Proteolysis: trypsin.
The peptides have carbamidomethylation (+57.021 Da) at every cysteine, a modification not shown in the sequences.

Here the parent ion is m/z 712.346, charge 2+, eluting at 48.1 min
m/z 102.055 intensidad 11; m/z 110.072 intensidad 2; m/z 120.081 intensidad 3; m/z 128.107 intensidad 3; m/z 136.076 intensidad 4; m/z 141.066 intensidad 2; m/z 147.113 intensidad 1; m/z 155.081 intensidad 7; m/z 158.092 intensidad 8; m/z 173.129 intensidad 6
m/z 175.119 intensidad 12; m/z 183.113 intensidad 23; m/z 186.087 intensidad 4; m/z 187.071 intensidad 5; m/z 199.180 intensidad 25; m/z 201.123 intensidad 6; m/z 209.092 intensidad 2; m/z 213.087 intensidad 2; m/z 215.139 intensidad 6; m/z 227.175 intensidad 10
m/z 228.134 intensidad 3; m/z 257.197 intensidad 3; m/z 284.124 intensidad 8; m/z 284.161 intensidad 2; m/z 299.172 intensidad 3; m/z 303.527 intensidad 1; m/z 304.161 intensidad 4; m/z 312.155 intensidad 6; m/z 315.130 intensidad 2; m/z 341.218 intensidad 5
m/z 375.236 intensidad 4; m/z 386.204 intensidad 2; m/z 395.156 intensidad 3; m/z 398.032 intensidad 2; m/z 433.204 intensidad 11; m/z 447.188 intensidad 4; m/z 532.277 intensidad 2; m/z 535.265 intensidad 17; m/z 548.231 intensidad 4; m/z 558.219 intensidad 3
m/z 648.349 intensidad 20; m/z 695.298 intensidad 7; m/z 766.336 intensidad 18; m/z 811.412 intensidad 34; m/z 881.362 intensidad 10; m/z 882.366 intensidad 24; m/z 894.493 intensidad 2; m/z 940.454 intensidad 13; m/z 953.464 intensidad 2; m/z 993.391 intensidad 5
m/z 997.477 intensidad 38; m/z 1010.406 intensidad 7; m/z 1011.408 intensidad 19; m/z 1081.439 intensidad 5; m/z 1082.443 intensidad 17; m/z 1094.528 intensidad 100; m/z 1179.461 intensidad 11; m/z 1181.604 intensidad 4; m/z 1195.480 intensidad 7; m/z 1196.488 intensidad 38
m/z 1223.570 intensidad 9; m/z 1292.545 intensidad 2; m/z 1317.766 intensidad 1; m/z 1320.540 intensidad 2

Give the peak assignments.
y1 = 175.119; y3 = 375.236; y4 = 535.265; y5 = 648.349; y6 = 811.412; y7 = 940.454; y8 = 997.477; y9 = 1094.528; y10 = 1223.570; b2 = 201.123; y1-NH3 = 158.092; b2-H2O = 183.113; b3-H2O = 312.155; a2 = 173.129; internal PG = 155.081; internal GE = 187.071; internal EPG = 284.124; internal PGEY = 447.188; imm E = 102.055; imm Y = 136.076

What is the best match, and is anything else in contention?
  VTEPGEYLCSIR | 99%
Probable second peptide in the scan: LLNAEDAFDEER, charge 2, m/z 711.33; its peaks: b2 = 227.175; y2 = 304.161; b3 = 341.218; y3 = 433.204; y4 = 548.231; y5 = 695.298; y6 = 766.336; y7 = 881.362; y8 = 1010.406; y9 = 1081.439; y10 = 1195.480